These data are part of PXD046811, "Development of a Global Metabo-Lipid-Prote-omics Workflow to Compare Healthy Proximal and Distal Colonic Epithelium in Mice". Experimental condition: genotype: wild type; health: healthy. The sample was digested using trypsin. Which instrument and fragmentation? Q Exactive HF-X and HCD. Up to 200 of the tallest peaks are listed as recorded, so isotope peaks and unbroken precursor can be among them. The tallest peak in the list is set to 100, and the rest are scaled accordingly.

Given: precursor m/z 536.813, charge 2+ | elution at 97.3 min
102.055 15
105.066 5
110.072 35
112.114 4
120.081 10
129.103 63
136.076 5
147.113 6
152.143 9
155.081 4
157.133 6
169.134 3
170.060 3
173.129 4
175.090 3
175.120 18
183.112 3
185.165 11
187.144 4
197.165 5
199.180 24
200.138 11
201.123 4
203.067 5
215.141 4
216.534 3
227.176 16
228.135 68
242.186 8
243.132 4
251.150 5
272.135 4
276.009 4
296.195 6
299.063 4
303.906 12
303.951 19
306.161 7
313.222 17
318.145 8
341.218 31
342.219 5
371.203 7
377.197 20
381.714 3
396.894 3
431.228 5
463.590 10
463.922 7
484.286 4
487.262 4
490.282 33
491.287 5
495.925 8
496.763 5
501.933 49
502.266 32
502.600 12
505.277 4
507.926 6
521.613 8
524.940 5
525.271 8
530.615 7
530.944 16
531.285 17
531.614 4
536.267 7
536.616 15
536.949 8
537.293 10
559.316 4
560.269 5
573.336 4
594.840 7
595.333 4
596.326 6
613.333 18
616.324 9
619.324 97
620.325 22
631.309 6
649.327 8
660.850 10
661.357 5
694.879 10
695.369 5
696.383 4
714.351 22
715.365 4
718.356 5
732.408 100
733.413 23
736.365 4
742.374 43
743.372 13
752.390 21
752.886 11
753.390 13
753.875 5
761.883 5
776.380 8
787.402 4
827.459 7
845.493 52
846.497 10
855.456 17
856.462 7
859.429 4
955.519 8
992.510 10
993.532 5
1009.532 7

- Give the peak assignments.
  175.120 y1, 306.161 y2, 377.197 y3, 490.282 y4, 619.324 y5, 732.408 y6, 845.493 y7, 228.135 b3, 341.218 b4, 200.138 a3, 313.222 a4, 102.055 E immonium, 342.219 b4 isotope, 491.287 y4 isotope, 620.325 y5 isotope, 733.413 y6 isotope, 846.497 y7 isotope

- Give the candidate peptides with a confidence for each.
  GGILIELAMR
Confidence in the match: high, 99%

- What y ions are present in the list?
  y1, y2, y3, y4, y5, y6 and y7.

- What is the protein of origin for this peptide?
  Golgi phosphoprotein 3-like (Golph3l, Q8R088), residues 77 to 86.